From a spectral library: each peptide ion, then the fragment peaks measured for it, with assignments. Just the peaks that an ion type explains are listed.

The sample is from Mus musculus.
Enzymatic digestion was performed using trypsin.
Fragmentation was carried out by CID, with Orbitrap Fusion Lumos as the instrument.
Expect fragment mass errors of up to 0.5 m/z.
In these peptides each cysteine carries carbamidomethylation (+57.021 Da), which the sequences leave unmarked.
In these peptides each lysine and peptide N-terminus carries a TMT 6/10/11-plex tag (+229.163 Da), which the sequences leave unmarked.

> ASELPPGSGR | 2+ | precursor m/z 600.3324
301.24 / 19 <b1>, 376.32 / 26 <y4>, 388.21 / 16 <b2>, 489.32 / 24 <a3>, 517.32 / 88 <b3>, 518.25 / 16 <b3 M+1>, 553.32 / 22 <y6-NH3>, 570.37 / 75 <y6>, 571.44 / 20 <y6 M+1>, 591.55 / 100 <p-H2O 2+>
630.40 / 84 <b4>, 631.37 / 17 <b4 M+1>, 683.45 / 57 <y7>, 727.46 / 13 <b5>, 812.48 / 20 <y8>, 899.57 / 32 <y9>
ID confidence: almost certain

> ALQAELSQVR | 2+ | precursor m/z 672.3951
273.20 / 24 <a1>, 301.19 / 40 <b1>, 386.32 / 9 <a2>, 414.30 / 33 <b2>, 489.34 / 13 <y4>, 514.35 / 8 <a3>, 542.36 / 46 <b3>, 585.36 / 16 <y5-NH3 or a4>, 596.33 / 27 <b4-NH3>, 602.38 / 71 <y5>
603.33 / 14 <y5 M+1>, 613.48 / 40 <b4>, 663.64 / 52 <p-H2O 2+>, 714.44 / 8 <y6-NH3 or a5>, 742.47 / 100 <b5>, 743.43 / 21 <b5 M+1>, 802.50 / 53 <y7>, 855.55 / 52 <b6>, 856.58 / 8 <b6 M+1>, 912.55 / 10 <y8-H2O>
924.58 / 8 <b7-H2O>, 930.58 / 49 <y8>, 931.55 / 16 <y8 M+1>, 942.59 / 25 <b7>, 1043.60 / 64 <y9>, 1044.57 / 15 <y9 M+1>, 1052.59 / 17 <b8-H2O>, 1070.64 / 21 <b8>, 1071.68 / 8 <b8 M+1>, 1169.71 / 34 <b9>
1170.63 / 9 <b9 M+1>
ID confidence: almost certain

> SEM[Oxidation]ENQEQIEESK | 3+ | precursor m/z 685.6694
376.31 / 32 <y1>, 463.32 / 33 <y2>, 464.30 / 5 <y2 M+1>, 481.95 / 5 <y6 2+>, 482.80 / 5 <b6 2+>, 547.33 / 18 <b7 2+>, 592.39 / 36 <y3>, 611.48 / 31 <b8 2+>, 667.98 / 100 <b9 2+>, 703.39 / 5 <y4-H2O>
721.40 / 41 <y4>, 732.53 / 27 <b10 2+>, 797.10 / 28 <b11 2+ or y11-NH3 2+>, 834.51 / 8 <y5>, 835.55 / 4 <y5 M+1>, 840.36 / 22 <b12 2+>, 964.46 / 7 <b6>, 1093.51 / 8 <b7>, 1221.65 / 12 <b8>, 1222.58 / 4 <b8 M+1>
1334.68 / 10 <b9>
ID confidence: almost certain

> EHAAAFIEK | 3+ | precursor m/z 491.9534
284.25 / 5 <b3 2+>, 309.84 / 5 <y3 2+>, 319.70 / 16 <b4 2+>, 355.31 / 48 <b5 2+>, 376.33 / 23 <y1>, 377.28 / 8 <y1 M+1>, 383.32 / 5 <y4 2+>, 418.88 / 2 <y5 2+>, 428.85 / 100 <b6 2+>, 485.23 / 3 <b7 2+>
505.32 / 64 <y2>, 506.29 / 10 <y2 M+1>, 549.93 / 28 <b8 2+>, 618.44 / 24 <y3>, 619.41 / 5 <y3 M+1>, 638.40 / 4 <b4>, 639.29 / 1 <b4 M+1>, 709.38 / 9 <b5>, 710.43 / 2 <b5 M+1>, 765.48 / 7 <y4>
766.50 / 2 <y4 M+1>, 836.52 / 3 <y5>, 837.49 / 1 <y5 M+1>, 856.50 / 7 <b6>, 857.53 / 3 <b6 M+1>
ID confidence: almost certain